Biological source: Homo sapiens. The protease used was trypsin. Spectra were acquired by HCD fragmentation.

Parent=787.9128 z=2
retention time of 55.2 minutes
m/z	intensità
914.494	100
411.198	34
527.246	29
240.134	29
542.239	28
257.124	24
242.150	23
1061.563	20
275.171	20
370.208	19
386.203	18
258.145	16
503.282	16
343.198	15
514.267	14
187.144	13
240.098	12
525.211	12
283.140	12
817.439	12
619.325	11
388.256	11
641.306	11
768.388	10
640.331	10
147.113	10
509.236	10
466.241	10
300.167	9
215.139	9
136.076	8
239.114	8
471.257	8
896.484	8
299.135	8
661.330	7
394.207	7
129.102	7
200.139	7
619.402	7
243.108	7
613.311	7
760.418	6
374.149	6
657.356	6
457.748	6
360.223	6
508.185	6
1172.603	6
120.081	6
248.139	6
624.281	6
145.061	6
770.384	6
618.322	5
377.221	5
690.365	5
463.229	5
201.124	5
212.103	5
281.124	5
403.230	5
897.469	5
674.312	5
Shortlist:
1. [Carbamyl]-TLQQFPGGSIDLQK 0.99
Modified residues: carbamylation on the N-terminus; Chemical formula: C69H111N19O23; Monoisotopic mass: 1573.8100 Da; Error: +0.7 ppm; Intensity explained: 56%; Cleavages seen: 11 of 13; Protein: Ethylmalonyl-CoA decarboxylase (ECHDC1, Q9NTX5); Protein's organism: Homo sapiens; Precursor neutral mass: 1573.811 Da; Order not fixed by the main ion series: G8-I10
Peak assignments: 120.081 (immonium F), 129.102 (y_1-H2O), 145.061 (b_1), 147.113 (y_1), 201.124 (int(SI)), 212.103 (int(PGG)), 240.134 (b_2-H2O), 242.150 (int(LQ)), 257.124 (int(QQ)), 258.145 (b_2), 275.171 (y_2), 299.135 (int(PGGS)), 370.208 (int(LQQ)), 386.203 (b_3), 388.256 (y_3), 457.748 (y_9 2+), 503.282 (y_4), 514.267 (b_4), 527.246 (int(PGGSID)), 661.330 (b_5), 760.418 (y_7), 817.439 (y_8), 896.484 (y_9-H2O), 897.469 (y_9-NH3), 914.494 (y_9), 1061.563 (y_10), 1172.603 (y_11-NH3)